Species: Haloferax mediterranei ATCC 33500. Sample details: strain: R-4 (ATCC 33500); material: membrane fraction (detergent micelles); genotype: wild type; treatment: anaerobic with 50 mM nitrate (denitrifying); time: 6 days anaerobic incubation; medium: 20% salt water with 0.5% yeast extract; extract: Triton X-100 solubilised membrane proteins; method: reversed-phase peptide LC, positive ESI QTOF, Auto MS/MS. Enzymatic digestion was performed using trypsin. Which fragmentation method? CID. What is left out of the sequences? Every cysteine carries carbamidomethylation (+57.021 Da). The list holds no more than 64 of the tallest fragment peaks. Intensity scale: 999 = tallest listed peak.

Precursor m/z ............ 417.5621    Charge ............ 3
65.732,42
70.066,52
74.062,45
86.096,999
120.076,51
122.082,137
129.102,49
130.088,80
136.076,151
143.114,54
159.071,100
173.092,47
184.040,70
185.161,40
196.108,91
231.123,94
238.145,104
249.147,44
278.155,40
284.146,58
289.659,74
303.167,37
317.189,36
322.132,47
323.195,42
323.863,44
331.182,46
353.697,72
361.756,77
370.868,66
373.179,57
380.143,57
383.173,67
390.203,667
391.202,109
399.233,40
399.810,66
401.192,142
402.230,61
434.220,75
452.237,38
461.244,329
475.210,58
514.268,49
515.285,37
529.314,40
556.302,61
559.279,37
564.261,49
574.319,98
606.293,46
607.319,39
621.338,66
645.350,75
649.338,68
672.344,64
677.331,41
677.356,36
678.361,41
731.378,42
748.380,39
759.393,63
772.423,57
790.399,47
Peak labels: 390.203 = y4; 461.244 = y5; 231.123 = y5^2; 574.319 = y6; 645.350 = y7; 606.293 = b5; 677.356 = b6; 373.179 = y4-NH3; 556.302 = y6-H2O; 475.210 = b4-H2O; 772.423 = b7-H2O; 86.096 = immonium L/I; 136.076 = immonium Y
Suggested sequence: LYDTIALASAGR
Conf.: high
PTMs: none; Molecular formula: C55H91N15O18; Precursor error: -1.7 ppm; Explained intensity: 47%; Bonds covered: 4 of 11; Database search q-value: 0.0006; Observed mass: 1249.664 Da